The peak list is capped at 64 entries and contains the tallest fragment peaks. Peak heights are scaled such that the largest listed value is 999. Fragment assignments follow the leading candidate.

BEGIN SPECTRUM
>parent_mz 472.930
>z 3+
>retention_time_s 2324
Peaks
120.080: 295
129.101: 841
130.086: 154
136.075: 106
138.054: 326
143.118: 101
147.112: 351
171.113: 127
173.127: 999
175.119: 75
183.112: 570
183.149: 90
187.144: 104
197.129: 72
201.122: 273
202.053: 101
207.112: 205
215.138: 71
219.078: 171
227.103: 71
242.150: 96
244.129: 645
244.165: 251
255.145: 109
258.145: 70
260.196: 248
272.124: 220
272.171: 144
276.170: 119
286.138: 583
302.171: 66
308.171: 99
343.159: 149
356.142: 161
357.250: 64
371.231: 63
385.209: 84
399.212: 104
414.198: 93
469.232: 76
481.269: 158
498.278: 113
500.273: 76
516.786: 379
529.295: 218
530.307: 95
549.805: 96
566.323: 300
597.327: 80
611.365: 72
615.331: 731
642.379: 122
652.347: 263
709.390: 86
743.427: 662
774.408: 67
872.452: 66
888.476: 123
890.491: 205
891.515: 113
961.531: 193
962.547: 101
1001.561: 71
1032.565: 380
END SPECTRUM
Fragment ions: y1+ +K (147.112) | y2+ +L (260.196) | y5+ +PEE (615.331) | y5++ (308.171) | y6+ +K (743.427) | y7+ +F (890.491) | y8+ +A (961.531) | y8++ (481.269) | y9+ +A (1032.565) | y9++ (516.786) | y10++ +V (566.323) | y11++ +D[+57.0215] (652.347) | b2+ +LD[+57.0215] (286.138) | b3+ +V (385.209) | y1-H2O+ (129.101) | y1-NH3+ (130.086) | y3-H2O+ (371.231) | y4-H2O+ (500.273) | y5-H2O+ (597.327) | a2+ (258.145) | int. VA-CO (143.118) | int. VA (171.113) | int. PE (227.103) | int. VAA (242.150) | int. D[+57.0215]V-CO (244.129) | int. D[+57.0215]V (272.124) | int. FK (276.170) | int. D[+57.0215]VA (343.159) | int. PEE (356.142) | int. D[+57.0215]VAA (414.198) | imm. F (120.080)
Proposed peptide: LD[+57.0215]VAAFKPEELK (strong, 85%)
Modifications: carbamidomethylation on D2; Protein match: Stress-induced protein 1 (sip-1, Q20363); Protein's organism: Caenorhabditis elegans; Observed mass: 1415.768 Da; Residues whose order the peaks leave open: P8-E10

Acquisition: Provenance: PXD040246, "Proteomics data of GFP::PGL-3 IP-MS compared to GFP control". The sample derives from Caenorhabditis elegans. Immunoprecipitation-mass spectrometry was used to identify protein components of PGL granules in heat-stressed Caenorhabditis elegans embryos. GFP::PGL-3 was pulled down with GFP-Trap beads from extracts of embryos grown at 26 °C and compared with a GFP-only control pull-down. Sample details: material: embryos; treatment: heat stress (26 °C); extract: GFP-Trap immunoprecipitation. The digesting enzyme was trypsin. Acquisition: HCD on Orbitrap Exploris 480.